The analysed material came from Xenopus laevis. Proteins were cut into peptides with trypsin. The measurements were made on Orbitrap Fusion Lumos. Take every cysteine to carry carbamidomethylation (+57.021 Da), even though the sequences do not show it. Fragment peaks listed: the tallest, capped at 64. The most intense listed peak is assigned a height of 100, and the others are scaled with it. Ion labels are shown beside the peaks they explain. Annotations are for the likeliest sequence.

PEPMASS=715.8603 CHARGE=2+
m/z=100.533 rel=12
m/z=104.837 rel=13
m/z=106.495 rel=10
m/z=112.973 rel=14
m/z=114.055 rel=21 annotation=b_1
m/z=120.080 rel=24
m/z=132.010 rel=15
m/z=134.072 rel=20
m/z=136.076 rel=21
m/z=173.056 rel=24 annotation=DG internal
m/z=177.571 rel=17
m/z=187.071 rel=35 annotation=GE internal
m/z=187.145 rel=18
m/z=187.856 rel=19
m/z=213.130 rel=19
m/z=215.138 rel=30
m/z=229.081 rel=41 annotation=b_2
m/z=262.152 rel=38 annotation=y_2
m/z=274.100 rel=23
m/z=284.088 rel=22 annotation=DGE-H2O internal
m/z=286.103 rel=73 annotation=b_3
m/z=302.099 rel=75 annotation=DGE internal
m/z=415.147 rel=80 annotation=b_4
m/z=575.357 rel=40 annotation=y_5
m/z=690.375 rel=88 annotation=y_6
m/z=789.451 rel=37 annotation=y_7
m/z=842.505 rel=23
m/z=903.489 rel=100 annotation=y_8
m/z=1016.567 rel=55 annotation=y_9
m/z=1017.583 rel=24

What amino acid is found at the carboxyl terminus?
R (arginine).

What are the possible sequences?
1. [Acetyl]-ADGELNVDSLISR, very strong, 99%

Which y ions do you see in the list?
y2, y5, y6, y7, y8 and y9.

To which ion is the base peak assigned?
The identity of the m/z 903.489 peak is y_8: the last 8 residues (NVDSLISR), charge 1+.

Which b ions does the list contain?
b1, b2, b3 and b4.